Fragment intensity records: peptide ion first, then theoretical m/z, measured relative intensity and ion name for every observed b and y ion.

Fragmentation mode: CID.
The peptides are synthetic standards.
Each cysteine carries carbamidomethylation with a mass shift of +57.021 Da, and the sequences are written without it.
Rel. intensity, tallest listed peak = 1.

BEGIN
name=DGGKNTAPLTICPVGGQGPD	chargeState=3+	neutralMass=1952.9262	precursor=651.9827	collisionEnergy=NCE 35
      m/e      Int.       Ion
   230.08      0.01        b3
   231.10      0.17        y2
   236.61      0.01      b5^2
   287.14      0.01      b6^2
   288.12      0.21        y3
   322.65      0.05      b7^2
   358.17      0.03        b4
   371.18      0.08      b8^2
   416.18      0.08        y4
   427.72      0.11      b9^2
   472.22      0.06        b5
   473.20      0.13        y5
   478.25      0.27     b10^2
   530.22      0.48        y6
   534.79      0.39     b11^2
   573.26      0.13        b6
   614.80      1.00     b12^2
   629.29      0.14        y7
   644.30      0.58        b7
   663.33      0.04     b13^2
   712.86      0.20     b14^2
   726.34      0.96        y8
   741.35      0.12        b8
   741.37      0.12     b15^2
   769.89      0.10     b16^2
   833.91      0.56     b17^2
   854.44      0.44        b9
   862.43      0.64     b18^2
   862.94      0.64     y17^2
   886.37      0.85        y9
   910.95      0.26     b19^2
   955.48      0.13       b10
   999.46      0.12       y10
  1068.57      0.12       b11
  1100.50      0.10       y11
  1213.59      0.01       y12
  1228.60      0.03       b12
  1310.64      0.06       y13
END

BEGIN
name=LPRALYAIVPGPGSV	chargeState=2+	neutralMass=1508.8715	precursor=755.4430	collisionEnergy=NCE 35
      m/e      Int.       Ion
   262.14      0.01        y3
   359.19      0.04        y4
   367.25      0.01        b3
   393.24      0.01      b7^2
   416.21      0.01        y5
   438.28      0.01        b4
   499.31      0.01      b9^2
   513.27      0.81        y6
   547.84      0.01     b10^2
   551.37      0.01        b5
   576.35      0.01     b11^2
   612.34      0.22        y7
   624.88      0.01     b12^2
   650.37      0.01     y13^2
   653.39      0.01     b13^2
   696.90      0.07     b14^2
   698.90      0.01     y14^2
   714.43      0.03        b6
   725.42      0.01        y8
   785.47      0.02        b7
   796.46      0.01        y9
   898.55      0.24        b8
   959.52      0.01       y10
   997.62      1.00        b9
  1072.60      0.01       y11
  1094.67      0.01       b10
  1143.64      0.01       y12
  1151.69      0.02       b11
  1299.74      0.01       y13
  1305.77      0.01       b13
  1392.80      0.01       b14
  1396.79      0.01       y14
END

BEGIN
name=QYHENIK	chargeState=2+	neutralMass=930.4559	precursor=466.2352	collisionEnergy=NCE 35
      m/e      Int.       Ion
   147.11      0.09        y1
   252.14      0.01      y4^2
   260.20      0.01        y2
   279.62      0.03      b4^2
   292.13      0.39        b2
   336.64      0.04      b5^2
   374.24      0.04        y3
   393.18      0.04      b6^2
   402.21      0.07      y6^2
   429.19      0.03        b3
   503.28      0.01        y4
   558.23      0.04        b4
   640.34      1.00        y5
   672.27      0.10        b5
   785.36      0.22        b6
   803.40      0.10        y6
END